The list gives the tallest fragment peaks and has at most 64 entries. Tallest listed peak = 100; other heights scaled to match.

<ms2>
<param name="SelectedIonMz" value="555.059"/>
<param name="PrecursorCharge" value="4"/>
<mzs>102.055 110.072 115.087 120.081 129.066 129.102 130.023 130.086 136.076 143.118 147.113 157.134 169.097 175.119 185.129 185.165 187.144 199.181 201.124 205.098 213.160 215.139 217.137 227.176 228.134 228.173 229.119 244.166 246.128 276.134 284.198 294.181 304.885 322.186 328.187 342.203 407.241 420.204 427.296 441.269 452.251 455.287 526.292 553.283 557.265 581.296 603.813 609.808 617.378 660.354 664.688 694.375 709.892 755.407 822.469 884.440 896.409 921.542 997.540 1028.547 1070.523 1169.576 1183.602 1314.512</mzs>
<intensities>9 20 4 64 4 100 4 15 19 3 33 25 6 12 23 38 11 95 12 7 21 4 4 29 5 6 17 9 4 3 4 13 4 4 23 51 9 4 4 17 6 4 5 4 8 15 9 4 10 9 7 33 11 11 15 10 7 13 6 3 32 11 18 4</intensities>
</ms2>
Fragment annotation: 147.11: y1, 294.18: y2, 452.25: y4, 581.30: y5, 694.38: y6, 822.47: y7, 921.54: y8, 227.18: b2, 441.27: b4, 129.10: y1-H2O, 130.09: y1-NH3, 199.18: a2, 328.19: int. IVD, 102.06: immonium E, 120.08: immonium F
Top candidate: IIVDRLGVDEADVKLEASFK (0.90)
Modified residues: none | Monoisotopic mass: 2216.2052 Da | Explained intensity: 48% | Backbone bonds with an ion: 9 of 19 | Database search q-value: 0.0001 | From protein: Acyl carrier protein (acpA, P80643) | Protein's organism: Bacillus subtilis | Precursor neutral mass: 2216.207 Da | Stretches of unproven order: V3-D4, R5-D12, A17-S18

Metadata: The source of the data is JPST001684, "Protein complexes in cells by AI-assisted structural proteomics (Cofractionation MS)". Organism: Bacillus subtilis subsp. subtilis str. 168. Conditions of this sample: strain: 168. For digestion, trypsin was used. For these measurements the instrument was Q Exactive.